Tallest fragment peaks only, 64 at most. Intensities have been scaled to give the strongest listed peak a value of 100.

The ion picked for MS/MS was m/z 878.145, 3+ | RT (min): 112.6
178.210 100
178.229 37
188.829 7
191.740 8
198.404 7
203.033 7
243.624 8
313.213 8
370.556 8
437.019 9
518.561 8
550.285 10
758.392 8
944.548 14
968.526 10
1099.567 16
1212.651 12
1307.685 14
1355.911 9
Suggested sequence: RVMEELPLMLLSEFSLVDK(gg)LR
Confidence: 90%
Close rivals: none
PTMs: a diglycine remnant of ubiquitin on K19; Formula: C117H198N30O34S2; Monoisotopic mass: 2631.4128 Da; Matched intensity: 28%; Source protein: E3 ubiquitin-protein ligase RNF213 (RNF213, Q63HN8); Residues: 1759-1779; Stretches of unproven order: R1-L6, P7-L8, S12-F14, S15-R21
What each peak is:
| m/z | ion |
|---|---|
| 944.55 | y7 |
| 1307.69 | y10 |
| 758.39 | b6 |
| 968.53 | b8 |
| 1099.57 | b9 |
| 550.29 | b9^2 |
| 1212.65 | b10 |

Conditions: The sample was obtained from Homo sapiens. Sample conditions: strain: HEK293T; material: cells; genotype: mysterin wild type overexpression; extract: K-ε-GG ubiquitin remnant peptide enrichment. Digestion was done with trypsin. For these measurements the instrument was Orbitrap Fusion Lumos and fragmentation was done by HCD.